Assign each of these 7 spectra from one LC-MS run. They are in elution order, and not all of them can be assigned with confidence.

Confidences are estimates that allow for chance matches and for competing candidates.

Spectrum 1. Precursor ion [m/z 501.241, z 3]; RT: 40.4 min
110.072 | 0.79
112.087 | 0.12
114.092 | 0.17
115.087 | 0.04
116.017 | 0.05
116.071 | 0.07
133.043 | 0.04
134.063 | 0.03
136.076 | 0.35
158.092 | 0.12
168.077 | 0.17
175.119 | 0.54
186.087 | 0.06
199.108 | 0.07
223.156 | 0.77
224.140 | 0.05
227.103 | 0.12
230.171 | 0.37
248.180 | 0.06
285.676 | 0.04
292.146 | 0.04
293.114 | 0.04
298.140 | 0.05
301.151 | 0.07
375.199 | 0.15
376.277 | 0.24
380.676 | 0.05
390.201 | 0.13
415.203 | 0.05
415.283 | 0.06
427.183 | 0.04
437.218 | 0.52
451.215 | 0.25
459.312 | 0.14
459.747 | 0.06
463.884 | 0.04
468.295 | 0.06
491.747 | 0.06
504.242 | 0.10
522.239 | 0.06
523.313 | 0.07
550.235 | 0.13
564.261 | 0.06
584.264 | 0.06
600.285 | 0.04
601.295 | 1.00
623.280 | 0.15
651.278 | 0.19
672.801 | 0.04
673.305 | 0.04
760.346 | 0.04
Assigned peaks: no assignments
Proposed peptides: no reliable match

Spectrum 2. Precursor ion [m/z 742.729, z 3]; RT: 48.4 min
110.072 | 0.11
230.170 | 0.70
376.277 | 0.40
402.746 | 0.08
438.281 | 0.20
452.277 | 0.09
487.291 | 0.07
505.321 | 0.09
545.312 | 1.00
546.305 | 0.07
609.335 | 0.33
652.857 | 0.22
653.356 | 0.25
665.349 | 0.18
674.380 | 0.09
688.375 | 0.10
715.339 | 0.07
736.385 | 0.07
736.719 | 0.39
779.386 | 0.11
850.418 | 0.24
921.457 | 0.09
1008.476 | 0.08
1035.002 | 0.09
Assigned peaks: no assignments
Proposed peptides: no peptide assigned

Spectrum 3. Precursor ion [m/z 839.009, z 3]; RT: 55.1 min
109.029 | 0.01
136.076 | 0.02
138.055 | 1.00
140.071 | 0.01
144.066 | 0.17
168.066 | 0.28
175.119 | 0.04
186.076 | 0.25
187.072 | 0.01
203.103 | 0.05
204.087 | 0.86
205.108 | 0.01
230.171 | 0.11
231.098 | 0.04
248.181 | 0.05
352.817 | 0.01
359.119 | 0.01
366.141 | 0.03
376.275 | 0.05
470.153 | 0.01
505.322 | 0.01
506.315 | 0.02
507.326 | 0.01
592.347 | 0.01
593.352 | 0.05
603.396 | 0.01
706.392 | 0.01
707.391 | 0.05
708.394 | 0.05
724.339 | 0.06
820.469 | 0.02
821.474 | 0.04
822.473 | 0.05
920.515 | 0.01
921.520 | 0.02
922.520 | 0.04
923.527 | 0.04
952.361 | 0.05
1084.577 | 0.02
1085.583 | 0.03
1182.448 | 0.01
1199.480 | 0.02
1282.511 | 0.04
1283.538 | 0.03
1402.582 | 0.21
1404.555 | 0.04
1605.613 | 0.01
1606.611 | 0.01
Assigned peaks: no assignments
Proposed peptides: none found

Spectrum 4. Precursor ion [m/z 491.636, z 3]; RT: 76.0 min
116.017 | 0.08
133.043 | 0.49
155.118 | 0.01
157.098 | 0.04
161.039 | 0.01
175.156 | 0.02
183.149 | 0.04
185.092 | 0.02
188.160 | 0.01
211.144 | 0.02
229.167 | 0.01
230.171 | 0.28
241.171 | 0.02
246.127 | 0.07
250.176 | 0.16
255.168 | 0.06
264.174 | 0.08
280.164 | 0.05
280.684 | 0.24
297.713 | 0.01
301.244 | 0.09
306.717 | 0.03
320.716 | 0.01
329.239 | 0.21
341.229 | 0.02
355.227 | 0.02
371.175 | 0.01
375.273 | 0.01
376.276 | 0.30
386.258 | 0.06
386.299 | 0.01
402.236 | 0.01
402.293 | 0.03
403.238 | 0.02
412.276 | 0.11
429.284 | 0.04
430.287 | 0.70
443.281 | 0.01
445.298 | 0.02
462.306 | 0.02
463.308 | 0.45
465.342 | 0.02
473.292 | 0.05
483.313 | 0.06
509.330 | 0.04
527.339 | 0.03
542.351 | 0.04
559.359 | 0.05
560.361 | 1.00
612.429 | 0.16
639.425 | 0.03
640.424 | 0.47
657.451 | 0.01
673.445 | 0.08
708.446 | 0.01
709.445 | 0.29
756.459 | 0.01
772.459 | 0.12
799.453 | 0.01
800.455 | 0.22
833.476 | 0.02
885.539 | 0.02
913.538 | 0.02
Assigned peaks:
mz,ion
133.043,imm C(cam)
157.098,int. PS-CO
183.149,int. PI-CO
185.092,int. PS
211.144,int. PI
230.171,intact tag
280.684,y3^2+
301.244,a1
329.239,b1
371.175,int. PIC[+57.0215]
376.276,y1
402.293,a2
412.276,b2-H2O
430.287,b2
445.298,y2-H2O
463.308,y2
509.330,b3-H2O
527.339,b3
542.351,y3-H2O
560.361,y3
612.429,a4
640.424,b4
673.445,y4
772.459,a5
800.455,b5
833.476,y5
885.539,a6
913.538,b6
Proposed peptides:
#1 [+229.1629]-VTPIC[+57.0215]LPSK[+229.1629], confident
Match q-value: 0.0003

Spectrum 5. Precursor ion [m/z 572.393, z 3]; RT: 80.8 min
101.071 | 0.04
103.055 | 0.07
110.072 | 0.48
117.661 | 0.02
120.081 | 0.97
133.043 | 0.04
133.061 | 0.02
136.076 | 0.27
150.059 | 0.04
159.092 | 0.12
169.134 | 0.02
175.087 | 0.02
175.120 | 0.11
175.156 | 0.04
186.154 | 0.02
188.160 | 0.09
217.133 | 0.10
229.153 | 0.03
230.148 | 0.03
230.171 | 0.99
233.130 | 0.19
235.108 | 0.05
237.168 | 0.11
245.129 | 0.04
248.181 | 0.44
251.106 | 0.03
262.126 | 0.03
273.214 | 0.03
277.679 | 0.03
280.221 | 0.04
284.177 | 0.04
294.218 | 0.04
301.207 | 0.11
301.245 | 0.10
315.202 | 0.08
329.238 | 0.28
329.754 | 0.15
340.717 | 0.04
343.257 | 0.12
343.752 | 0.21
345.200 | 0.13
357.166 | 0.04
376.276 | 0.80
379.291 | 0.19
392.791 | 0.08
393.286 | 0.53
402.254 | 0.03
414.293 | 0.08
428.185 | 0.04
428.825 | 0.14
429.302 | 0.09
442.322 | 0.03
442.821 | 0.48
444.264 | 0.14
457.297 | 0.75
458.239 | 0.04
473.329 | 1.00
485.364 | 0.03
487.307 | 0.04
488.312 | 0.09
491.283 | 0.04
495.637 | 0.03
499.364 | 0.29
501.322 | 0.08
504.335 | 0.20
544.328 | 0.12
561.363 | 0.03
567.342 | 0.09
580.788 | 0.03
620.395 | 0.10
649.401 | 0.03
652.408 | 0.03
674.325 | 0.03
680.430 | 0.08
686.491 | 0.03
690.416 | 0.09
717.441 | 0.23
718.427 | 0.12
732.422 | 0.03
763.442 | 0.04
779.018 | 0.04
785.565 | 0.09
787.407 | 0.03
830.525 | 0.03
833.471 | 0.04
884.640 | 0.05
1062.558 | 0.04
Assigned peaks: no assignments
Proposed peptides: unidentified

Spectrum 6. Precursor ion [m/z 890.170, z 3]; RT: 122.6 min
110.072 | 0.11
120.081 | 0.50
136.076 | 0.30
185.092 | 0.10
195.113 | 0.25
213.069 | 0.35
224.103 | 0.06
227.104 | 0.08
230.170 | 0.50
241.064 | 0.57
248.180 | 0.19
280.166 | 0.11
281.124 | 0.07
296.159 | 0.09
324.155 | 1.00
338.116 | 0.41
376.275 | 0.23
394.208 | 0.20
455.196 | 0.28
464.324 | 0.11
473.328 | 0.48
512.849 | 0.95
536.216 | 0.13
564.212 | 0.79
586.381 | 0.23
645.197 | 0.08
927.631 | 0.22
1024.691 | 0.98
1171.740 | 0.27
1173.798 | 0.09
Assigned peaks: no assignments
Proposed peptides: no peptide assigned

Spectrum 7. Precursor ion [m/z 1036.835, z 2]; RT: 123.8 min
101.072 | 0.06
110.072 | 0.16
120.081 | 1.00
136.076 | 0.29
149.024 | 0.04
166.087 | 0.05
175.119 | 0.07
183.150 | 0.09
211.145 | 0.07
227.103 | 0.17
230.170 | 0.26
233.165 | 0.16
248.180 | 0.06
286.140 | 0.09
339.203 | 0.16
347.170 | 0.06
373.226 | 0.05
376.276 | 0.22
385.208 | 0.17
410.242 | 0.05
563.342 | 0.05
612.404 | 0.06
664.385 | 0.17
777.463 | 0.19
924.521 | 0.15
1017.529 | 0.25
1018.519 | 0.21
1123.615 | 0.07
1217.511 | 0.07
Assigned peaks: no assignments
Proposed peptides: unassigned

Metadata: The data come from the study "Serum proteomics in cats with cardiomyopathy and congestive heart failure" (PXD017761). Sample from Felis catus. The study looks for serum protein biomarkers of feline primary cardiomyopathy with congestive heart failure. Serum from cats with cardiomyopathy and congestive heart failure, cats with asymptomatic cardiomyopathy and healthy cats was compared by TMT-based quantitative proteomics. Each run is a TMT sixplex pool of five samples plus a pooled internal standard. Recorded for this sample: material: serum. Enzymatic digestion was performed using trypsin. Instrument: Q Exactive.